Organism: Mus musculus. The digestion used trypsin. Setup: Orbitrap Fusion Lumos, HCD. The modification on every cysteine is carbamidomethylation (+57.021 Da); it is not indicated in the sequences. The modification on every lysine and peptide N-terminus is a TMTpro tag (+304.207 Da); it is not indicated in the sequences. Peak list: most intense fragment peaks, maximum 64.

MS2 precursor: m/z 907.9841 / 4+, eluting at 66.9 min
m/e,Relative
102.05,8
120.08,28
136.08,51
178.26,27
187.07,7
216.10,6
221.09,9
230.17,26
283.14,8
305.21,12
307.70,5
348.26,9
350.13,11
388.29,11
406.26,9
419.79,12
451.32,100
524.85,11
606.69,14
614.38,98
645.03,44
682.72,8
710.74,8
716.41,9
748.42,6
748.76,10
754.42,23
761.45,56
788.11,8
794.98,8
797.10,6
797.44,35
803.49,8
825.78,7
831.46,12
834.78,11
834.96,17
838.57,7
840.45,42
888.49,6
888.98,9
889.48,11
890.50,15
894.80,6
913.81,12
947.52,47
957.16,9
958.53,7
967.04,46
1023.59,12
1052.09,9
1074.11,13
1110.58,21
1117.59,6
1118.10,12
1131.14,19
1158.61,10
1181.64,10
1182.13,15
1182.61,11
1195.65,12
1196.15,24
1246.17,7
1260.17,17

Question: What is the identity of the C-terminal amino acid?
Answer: Lysine (K).

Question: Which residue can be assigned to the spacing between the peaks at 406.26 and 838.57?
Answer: Here the gap is 432.31, a match for lysine (K) with a TMTpro tag with its residue mass of 432.30.

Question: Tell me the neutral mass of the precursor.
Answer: The expression (m/z − 1.00728) × 4 evaluates to 3627.907 Da.

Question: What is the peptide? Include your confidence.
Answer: TKPIWTRNPDDITNEEYGEFYK
Est. probability: 99%

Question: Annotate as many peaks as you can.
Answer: 102.05 imm. E, 120.08 imm. F, 136.08 imm. Y, 187.07 internal-GE, 216.10 internal-TN, 221.09 internal-YG, 305.21 intact tag, 307.70 y2++, 350.13 internal-EYG, 406.26 b1, 419.79 b2++, 451.32 y1, 524.85 b4++, 606.69 b10+++, 614.38 y2, 645.03 b11+++, 682.72 b12+++, 716.41 b13+++, 754.42 b14+++, 761.45 y3, 794.98 b8-NH3++, 797.44 b15+++, 803.49 b8++, 838.57 b2, 840.45 b16+++, 890.50 y4, 894.80 b17+++, 913.81 b18+++, 947.52 y5, 958.53 b11-NH3++, 967.04 b11++, 1023.59 b12++, 1074.11 b13++, 1110.58 y6, 1131.14 b14++, 1195.65 b15++, 1196.15 b15++ iso1, 1260.17 b16++

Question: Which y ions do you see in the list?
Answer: y1, y2, y3, y4, y5 and y6.

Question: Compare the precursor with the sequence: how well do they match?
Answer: The theoretical value, m/z 907.9831, yields a relative error of +1.2 ppm.

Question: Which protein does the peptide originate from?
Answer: Heat shock protein HSP 90-alpha (Hsp90aa1, P07901), residues 294 to 315.

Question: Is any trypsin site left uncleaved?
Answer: 1: after R7.